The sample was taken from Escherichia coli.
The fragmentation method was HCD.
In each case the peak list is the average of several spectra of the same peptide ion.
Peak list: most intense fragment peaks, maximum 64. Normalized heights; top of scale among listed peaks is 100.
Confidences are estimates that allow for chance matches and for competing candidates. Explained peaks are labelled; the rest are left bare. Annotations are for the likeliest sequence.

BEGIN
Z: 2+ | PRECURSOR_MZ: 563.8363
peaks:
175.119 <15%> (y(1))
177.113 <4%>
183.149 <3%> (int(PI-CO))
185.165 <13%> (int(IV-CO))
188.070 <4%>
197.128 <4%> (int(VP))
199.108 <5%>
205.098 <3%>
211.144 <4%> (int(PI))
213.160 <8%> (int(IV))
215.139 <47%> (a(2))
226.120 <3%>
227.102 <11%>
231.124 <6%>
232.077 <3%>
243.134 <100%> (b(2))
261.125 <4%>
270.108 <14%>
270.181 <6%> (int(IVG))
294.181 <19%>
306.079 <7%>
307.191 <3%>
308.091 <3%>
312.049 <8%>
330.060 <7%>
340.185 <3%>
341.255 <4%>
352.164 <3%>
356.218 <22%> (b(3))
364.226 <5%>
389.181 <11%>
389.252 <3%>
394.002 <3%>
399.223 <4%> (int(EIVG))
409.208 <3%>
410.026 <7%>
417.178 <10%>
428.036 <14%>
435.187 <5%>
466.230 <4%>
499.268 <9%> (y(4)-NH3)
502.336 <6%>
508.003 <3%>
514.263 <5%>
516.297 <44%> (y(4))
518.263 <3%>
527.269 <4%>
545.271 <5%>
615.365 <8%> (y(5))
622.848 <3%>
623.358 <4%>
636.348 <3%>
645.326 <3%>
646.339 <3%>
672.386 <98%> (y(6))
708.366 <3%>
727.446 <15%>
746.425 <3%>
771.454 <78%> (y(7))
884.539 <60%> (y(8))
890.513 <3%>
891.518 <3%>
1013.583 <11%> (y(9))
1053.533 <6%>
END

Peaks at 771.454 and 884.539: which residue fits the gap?
Gap 113.085: leucine or isoleucine (L/I), residue mass 113.084.

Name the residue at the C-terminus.
That is arginine (R).

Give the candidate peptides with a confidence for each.
IEIVGVPIMR, probability 99%

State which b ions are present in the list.
b2 and b3.

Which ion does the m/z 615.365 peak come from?
mz=615.365; ion=y(5); description=the last 5 residues (VPIMR), charge 1+